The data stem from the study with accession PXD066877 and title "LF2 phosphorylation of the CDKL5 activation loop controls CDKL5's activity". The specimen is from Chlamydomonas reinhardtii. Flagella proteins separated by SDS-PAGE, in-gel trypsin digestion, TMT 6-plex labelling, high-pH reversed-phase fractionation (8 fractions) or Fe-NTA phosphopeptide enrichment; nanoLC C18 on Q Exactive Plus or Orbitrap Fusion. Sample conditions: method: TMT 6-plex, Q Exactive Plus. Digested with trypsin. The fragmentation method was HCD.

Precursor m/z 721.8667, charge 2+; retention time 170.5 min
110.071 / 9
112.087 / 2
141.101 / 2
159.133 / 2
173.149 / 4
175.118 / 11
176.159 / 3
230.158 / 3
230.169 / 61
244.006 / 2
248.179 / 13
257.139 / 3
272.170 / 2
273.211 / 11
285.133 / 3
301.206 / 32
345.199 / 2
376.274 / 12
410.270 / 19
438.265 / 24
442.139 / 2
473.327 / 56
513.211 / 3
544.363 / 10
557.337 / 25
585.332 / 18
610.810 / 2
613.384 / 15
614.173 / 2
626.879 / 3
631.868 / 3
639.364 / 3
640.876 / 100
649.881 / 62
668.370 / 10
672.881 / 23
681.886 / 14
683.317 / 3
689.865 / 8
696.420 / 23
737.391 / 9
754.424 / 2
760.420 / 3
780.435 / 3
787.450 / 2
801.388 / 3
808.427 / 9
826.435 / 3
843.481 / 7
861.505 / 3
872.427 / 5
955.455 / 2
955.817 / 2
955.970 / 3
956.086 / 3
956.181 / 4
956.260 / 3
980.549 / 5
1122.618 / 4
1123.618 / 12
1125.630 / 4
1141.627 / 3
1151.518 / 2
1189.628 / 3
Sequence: (+229.16)-AHFM(+15.99)S(+79.97)APK(+229.16), probability 99%
Modified residues: a TMT 6/10/11-plex tag on the N-terminus, oxidation on M4, phosphorylation on S5 and a TMT 6/10/11-plex tag on K8
Chemical formula: C56[13C]8H102N13[15N]2O18PS
Calculated mass: 1441.7195 Da
Mass error: -0.4 ppm
Share of listed intensity explained: 49%
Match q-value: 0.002
Protein match: Uncharacterized protein (CHLRE_06g292700v5, A8JFM9)
Position in protein: 163-170
Taxon: Chlamydomonas reinhardtii
Neutral mass: 1441.719 Da
Matched peaks: intact tag = 230.169, y2 = 473.327, b1 = 301.206, a3 = 557.337, b2 = 438.265, parent-98^2+ = 672.881, a2 = 410.270, b3 = 585.332, y4-98 = 613.384, y1 = 376.274, a1 = 273.211, y3 = 544.363, b4-64 = 668.370, immonium H = 110.071, parent-64^2+ = 689.865, b6-98 = 872.427, b5-98 = 801.388, y5-98 = 760.420